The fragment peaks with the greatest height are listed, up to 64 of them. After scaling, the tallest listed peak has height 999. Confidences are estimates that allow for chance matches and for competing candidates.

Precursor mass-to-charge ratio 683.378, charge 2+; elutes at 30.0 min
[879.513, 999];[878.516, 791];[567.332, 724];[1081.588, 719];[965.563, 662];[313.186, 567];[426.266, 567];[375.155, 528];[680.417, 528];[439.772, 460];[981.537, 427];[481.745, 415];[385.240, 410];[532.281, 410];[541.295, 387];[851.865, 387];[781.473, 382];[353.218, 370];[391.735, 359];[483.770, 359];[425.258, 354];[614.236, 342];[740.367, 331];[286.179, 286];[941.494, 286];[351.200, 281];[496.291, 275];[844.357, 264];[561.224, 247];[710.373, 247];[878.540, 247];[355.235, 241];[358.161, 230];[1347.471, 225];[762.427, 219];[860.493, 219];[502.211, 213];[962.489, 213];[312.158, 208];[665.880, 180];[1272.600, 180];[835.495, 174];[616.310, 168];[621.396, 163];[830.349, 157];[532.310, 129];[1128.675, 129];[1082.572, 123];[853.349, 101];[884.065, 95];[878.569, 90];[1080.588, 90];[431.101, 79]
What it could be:
  ALTDSPTLAAHLR [almost certain]
Molecular formula: C59H100N18O19 | Theoretical neutral mass: 1364.7412 Da | Backbone bonds with an ion: 8 of 12 | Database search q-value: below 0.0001 | Protein's organism: Caulobacter vibrioides | Residues the ladder does not order: A1-T3, H11-R13
Ions assigned:
[879.513, 999] ?;[878.516, 791] y8;[567.332, 724] y5;[1081.588, 719] ?;[965.563, 662] y9;[313.186, 567] ?;[426.266, 567] ?;[375.155, 528] ?;[680.417, 528] y6;[439.772, 460] y8^2;[981.537, 427] ?;[481.745, 415] ?;[385.240, 410] ?;[532.281, 410] y10-NH3^2;[541.295, 387] ?;[851.865, 387] ?;[781.473, 382] y7;[353.218, 370] ?;[391.735, 359] ?;[483.770, 359] ?;[425.258, 354] y3;[614.236, 342] ?;[740.367, 331] ?;[286.179, 286] b3;[941.494, 286] b10;[351.200, 281] ?;[496.291, 275] y4;[844.357, 264] ?;[561.224, 247] ?;[710.373, 247] ?;[878.540, 247] ?;[355.235, 241] ?;[358.161, 230] ?;[1347.471, 225] ?;[762.427, 219] ?;[860.493, 219] y8-H2O;[502.211, 213] ?;[962.489, 213] ?;[312.158, 208] ?;[665.880, 180] ?;[1272.600, 180] ?;[835.495, 174] ?;[616.310, 168] ?;[621.396, 163] ?;[830.349, 157] ?;[532.310, 129] ?;[1128.675, 129] ?;[1082.572, 123] ?;[853.349, 101] ?;[884.065, 95] ?;[878.569, 90] ?;[1080.588, 90] y10;[431.101, 79] ?

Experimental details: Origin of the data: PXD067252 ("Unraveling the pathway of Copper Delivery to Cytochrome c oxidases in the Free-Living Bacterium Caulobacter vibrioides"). The biological material was derived from Caulobacter vibrioides NA1000. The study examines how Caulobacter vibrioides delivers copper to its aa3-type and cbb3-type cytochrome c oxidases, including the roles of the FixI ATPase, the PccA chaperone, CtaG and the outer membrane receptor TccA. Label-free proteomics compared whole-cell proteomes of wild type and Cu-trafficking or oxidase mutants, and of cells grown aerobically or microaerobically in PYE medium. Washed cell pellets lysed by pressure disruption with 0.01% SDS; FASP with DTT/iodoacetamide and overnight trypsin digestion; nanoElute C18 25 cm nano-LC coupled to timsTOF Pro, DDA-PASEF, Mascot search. Recorded for this sample: strain: NA1000; material: whole cells. The protein sample was treated with trypsin for digestion. Spectra were acquired on timsTOF Pro.